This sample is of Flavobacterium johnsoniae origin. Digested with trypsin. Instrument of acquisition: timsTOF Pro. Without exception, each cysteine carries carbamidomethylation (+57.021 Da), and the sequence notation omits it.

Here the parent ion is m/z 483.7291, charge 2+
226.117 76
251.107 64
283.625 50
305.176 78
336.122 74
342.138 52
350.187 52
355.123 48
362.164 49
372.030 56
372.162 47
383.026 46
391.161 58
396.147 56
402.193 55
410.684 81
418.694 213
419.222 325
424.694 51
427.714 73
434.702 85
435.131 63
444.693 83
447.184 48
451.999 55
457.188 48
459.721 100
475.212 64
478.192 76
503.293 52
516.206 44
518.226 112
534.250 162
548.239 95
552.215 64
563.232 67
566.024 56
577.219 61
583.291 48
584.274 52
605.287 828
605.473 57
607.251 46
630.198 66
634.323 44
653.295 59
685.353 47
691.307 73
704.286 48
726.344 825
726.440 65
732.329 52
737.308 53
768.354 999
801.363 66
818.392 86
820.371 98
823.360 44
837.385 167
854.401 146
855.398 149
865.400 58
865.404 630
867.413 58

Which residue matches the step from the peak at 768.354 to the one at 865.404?
Gap of 97.050 observed, consistent with residue mass 97.053 for proline (P).

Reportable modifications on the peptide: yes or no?
None to report.

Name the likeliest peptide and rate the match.
1. TPYADASNK	almost certain

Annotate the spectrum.
362.16 b3 | 402.19 y4-NH3 | 419.22 y4 | 424.69 y8-NH3²⁺ | 447.18 internal PYAD | 475.21 parent-NH3²⁺ | 518.23 internal PYADA | 534.25 y5 | 548.24 b5 | 605.29 y6 | 768.35 y7 | 865.40 y8

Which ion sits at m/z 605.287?
m/z 605.287 is assigned as y6, that is, the last 6 residues (ADASNK), charge 1+.

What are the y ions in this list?
y4, y5, y6, y7 and y8.

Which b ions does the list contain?
b3 and b5.

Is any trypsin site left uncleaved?
No missed cleavages.